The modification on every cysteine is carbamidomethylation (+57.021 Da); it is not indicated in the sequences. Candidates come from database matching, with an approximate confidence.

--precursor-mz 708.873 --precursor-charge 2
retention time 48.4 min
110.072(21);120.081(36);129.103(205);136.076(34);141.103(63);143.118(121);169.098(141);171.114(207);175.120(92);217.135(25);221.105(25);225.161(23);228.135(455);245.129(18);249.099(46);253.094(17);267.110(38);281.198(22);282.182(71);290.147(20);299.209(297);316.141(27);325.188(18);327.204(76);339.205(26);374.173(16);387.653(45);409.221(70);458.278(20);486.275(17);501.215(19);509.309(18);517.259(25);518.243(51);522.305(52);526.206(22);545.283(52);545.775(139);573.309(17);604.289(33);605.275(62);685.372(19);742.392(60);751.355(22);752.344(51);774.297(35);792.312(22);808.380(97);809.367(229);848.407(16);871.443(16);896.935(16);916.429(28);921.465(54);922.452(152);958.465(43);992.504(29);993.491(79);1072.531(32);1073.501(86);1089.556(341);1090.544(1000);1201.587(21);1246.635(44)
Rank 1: AVGVPALGFSPMN[+0.9840]R
ID confidence: 99%
Modified residues: deamidation on N13
Explained intensity: 67%
Protein's organism: Homo sapiens
Measured neutral mass: 1415.731 Da
Annotation:
110.072(21) ?;120.081(36) Imm-F;129.103(205) ?;136.076(34) ?;141.103(63) int(PA-CO);143.118(121) a2;169.098(141) int(PA);171.114(207) b2;175.120(92) y1;217.135(25) ?;221.105(25) ?;225.161(23) ?;228.135(455) b3;245.129(18) ?;249.099(46) ?;253.094(17) ?;267.110(38) ?;281.198(22) ?;282.182(71) int(PAL);290.147(20) y2;299.209(297) a4;316.141(27) ?;325.188(18) int(GVPA);327.204(76) b4;339.205(26) int(PALG);374.173(16) ?;387.653(45) ?;409.221(70) ?;458.278(20) ?;486.275(17) int(PALGF);501.215(19) y4-NH3;509.309(18) ?;517.259(25) ?;518.243(51) y4;522.305(52) ?;526.206(22) ?;545.283(52) ?;545.775(139) y10 2+;573.309(17) int(PALGFS);604.289(33) ?;605.275(62) y5;685.372(19) ?;742.392(60) ?;751.355(22) ?;752.344(51) y6;774.297(35) ?;792.312(22) ?;808.380(97) ?;809.367(229) y7;848.407(16) ?;871.443(16) ?;896.935(16) ?;916.429(28) ?;921.465(54) ?;922.452(152) y8;958.465(43) ?;992.504(29) ?;993.491(79) y9;1072.531(32) y10-H2O;1073.501(86) ?;1089.556(341) ?;1090.544(1000) y10;1201.587(21) ?;1246.635(44) y12

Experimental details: The sample derives from Homo sapiens. The digestion used trypsin. Fragmentation: HCD.